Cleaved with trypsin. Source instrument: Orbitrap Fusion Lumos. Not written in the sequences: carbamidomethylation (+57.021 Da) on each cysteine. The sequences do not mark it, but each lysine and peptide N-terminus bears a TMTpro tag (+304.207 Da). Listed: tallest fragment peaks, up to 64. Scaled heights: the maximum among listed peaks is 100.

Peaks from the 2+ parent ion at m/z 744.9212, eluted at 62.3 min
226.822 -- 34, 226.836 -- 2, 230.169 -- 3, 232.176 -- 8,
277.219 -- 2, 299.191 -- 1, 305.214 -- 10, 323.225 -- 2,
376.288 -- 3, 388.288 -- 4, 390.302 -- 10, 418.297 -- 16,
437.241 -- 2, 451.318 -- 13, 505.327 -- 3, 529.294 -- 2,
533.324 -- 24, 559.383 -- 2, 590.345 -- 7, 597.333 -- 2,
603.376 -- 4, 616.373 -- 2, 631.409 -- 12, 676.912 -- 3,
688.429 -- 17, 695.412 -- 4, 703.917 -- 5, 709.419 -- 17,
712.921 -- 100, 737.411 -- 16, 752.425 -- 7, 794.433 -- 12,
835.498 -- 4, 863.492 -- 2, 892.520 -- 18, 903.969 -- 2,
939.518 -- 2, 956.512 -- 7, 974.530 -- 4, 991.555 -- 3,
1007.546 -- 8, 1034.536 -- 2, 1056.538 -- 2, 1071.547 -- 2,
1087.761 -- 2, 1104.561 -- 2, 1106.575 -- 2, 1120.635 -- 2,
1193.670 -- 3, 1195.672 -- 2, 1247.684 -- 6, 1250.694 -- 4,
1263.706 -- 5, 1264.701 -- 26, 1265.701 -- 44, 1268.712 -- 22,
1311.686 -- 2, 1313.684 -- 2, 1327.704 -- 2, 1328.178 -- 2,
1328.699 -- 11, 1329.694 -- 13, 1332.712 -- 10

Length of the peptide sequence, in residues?
8 residues long.

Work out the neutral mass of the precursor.
The value is 1487.828 Da, the product of (m/z − 1.00728) and 2.

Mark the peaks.
305.214 = tag ion; 390.302 = a1; 418.297 = b1; 451.318 = y1; 505.327 = a2; 533.324 = b2; 590.345 = b3; 631.409 = y3-CH4SO; 688.429 = y4-CH4SO; 695.412 = y3; 709.419 = a4; 712.921 = prec-CH4SO++; 737.411 = b4; 752.425 = y4; 794.433 = b5; 835.498 = y5-CH4SO; 892.520 = y6-CH4SO; 956.512 = y6; 974.530 = b7-CH4SO; 1007.546 = y7-CH4SO; 1071.547 = y7

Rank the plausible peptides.
1. IDGFGPM[+15.9949]K, 99%

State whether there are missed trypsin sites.
None.

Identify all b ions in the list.
b1, b2, b3, b4 and b5.